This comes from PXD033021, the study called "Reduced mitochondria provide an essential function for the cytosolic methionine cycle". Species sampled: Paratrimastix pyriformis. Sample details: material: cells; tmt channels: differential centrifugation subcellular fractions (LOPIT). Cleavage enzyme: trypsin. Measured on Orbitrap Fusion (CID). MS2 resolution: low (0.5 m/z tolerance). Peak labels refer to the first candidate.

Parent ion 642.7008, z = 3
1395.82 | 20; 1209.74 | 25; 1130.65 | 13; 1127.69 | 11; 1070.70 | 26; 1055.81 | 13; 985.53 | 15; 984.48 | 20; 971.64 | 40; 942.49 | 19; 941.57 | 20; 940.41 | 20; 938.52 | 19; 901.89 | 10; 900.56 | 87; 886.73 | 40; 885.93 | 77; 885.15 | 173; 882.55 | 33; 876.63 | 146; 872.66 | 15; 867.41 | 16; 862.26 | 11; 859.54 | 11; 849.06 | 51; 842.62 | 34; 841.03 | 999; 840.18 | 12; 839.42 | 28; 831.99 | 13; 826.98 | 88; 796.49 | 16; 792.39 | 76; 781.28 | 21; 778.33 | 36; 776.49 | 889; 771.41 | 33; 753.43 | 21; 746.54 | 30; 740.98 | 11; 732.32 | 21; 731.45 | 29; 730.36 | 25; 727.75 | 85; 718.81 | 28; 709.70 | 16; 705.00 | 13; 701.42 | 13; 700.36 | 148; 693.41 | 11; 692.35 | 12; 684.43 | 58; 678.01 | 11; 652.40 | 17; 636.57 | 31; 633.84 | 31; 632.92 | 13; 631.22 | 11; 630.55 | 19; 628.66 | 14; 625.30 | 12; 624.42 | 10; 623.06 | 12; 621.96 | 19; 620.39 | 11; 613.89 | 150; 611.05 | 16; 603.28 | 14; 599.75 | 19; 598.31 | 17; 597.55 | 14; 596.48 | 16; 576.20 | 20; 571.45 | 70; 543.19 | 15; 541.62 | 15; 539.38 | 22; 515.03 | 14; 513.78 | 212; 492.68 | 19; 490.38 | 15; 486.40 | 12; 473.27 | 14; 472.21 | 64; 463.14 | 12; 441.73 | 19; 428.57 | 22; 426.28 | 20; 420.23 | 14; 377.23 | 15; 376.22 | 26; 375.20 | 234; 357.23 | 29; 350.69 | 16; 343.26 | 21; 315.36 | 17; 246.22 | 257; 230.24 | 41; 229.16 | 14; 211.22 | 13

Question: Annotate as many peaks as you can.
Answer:
246.22 → y2+
343.26 → b1+
357.23 → y3-H2O+
375.20 → y3+
376.22 → y3+ isotope
513.78 → y9++
571.45 → b3+
613.89 → b9++
684.43 → b4+
700.36 → y6+
701.42 → y6+ isotope
727.75 → y13++
753.43 → b5-H2O+
771.41 → b5+
776.49 → b12++
792.39 → y14++
839.42 → y7-NH3+
841.03 → b13++
876.63 → b14++
882.55 → b6-H2O+
900.56 → b6+
971.64 → b7+
1070.70 → b8+
1209.74 → b9-NH3+

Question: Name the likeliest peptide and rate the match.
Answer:
* [TMT6plex]-IEVLSEAVRPLDEAR [99%]

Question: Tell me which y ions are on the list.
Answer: y2, y3, y6, y9, y13 and y14.

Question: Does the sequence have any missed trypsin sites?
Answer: No missed sites.

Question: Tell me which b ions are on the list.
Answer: b1, b3, b4, b5, b6, b7, b8, b9, b12, b13 and b14.

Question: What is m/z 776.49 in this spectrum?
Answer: m/z 776.49 = b12++; the first 12 residues (IEVLSEAVRPLD), charge 2+.